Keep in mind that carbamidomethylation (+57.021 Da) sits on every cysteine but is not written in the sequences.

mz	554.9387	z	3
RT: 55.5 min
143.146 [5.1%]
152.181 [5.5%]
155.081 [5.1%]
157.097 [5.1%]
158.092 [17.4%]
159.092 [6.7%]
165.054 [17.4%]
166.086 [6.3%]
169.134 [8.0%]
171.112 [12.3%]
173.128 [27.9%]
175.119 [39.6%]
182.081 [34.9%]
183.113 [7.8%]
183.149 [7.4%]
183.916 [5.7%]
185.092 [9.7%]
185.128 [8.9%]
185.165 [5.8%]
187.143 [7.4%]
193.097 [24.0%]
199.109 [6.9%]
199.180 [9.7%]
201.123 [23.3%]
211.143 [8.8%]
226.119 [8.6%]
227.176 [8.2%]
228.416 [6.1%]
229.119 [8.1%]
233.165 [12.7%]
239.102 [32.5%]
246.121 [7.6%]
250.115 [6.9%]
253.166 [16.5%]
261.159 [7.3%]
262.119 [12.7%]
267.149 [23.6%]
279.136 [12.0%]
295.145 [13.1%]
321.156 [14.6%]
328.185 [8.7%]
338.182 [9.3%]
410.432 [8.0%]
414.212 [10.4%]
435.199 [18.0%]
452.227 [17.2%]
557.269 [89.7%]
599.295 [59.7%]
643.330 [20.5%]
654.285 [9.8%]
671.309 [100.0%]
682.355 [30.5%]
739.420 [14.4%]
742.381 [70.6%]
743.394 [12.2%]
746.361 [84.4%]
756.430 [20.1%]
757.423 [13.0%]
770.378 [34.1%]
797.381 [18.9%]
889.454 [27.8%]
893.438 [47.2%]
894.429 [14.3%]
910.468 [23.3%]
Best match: LRDGDNVFFFNYR
Probability correct: 0.99
Calculated monoisotopic mass: 1661.7950 Da
Share of listed intensity explained: 54%
Cleavages seen: 8 of 12
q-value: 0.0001
Protein match: 2,3-bisphosphoglycerate-independent phosphoglycerate mutase (MMYC01_206046, A0A175VZ47)
Protein positions: 250-262
Species: Madurella mycetomatis
Peaks accounted for:
175.119 → y1
338.182 → y2
452.227 → y3
599.295 → y4
746.361 → y5
893.438 → y6
557.269 → b5
279.136 → b5^2
671.309 → b6
770.378 → b7
158.092 → y1-NH3
321.156 → y2-NH3
435.199 → y3-NH3
253.166 → b2-NH3
654.285 → b6-NH3
742.381 → a7
262.119 → internal-FN
267.149 → internal-FF-CO
295.145 → internal-FF

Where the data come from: Species: Madurella mycetomatis. Experimental condition: strain: MM55; material: mycelia; treatment: iron limitation; time: 7 days; medium: iron-deplete yeast nitrogen base with glucose and glutamine, pH 6.5; extract: SDS lysate, FASP tryptic digest. Enzymatic digestion was performed using trypsin. Fragmentation by HCD; spectra measured on Q Exactive.